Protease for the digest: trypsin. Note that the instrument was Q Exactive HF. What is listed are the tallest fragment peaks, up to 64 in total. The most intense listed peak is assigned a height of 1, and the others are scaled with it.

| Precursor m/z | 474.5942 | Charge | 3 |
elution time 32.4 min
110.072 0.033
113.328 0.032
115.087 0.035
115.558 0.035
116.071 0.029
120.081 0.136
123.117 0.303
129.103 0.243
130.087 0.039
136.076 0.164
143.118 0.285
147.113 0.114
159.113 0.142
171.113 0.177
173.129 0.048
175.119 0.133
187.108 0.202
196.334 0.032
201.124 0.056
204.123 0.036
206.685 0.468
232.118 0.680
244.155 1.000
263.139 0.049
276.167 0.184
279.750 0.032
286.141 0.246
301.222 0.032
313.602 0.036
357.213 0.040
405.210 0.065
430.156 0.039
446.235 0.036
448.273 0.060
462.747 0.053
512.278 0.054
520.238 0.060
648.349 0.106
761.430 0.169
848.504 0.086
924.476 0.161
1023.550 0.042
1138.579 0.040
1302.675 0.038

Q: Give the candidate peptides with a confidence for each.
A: IGIDVYIKDETR
ID confidence: 0.99
Competing matches: n/a

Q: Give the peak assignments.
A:
| m/z | ion |
|---|---|
| 175.119 | y1 |
| 276.167 | y2 |
| 405.210 | y3 |
| 520.238 | y4 |
| 924.476 | y7 |
| 462.747 | y7^2 |
| 1023.550 | y8 |
| 512.278 | y8^2 |
| 1138.579 | y9 |
| 171.113 | b2 |
| 143.118 | a2 |
| 286.141 | internal GID |
| 357.213 | internal IKD |
| 136.076 | imm. Y |

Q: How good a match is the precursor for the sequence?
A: The mass error is +3.2 ppm, as the calculated m/z is 474.5927.

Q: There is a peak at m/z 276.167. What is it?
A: The signal at m/z 276.167 corresponds to y2, namely the last 2 residues (TR), charge 1+.

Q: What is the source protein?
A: Threonine synthase (PF1406, Q8U123), residues 77 to 88.

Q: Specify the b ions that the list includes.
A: b2.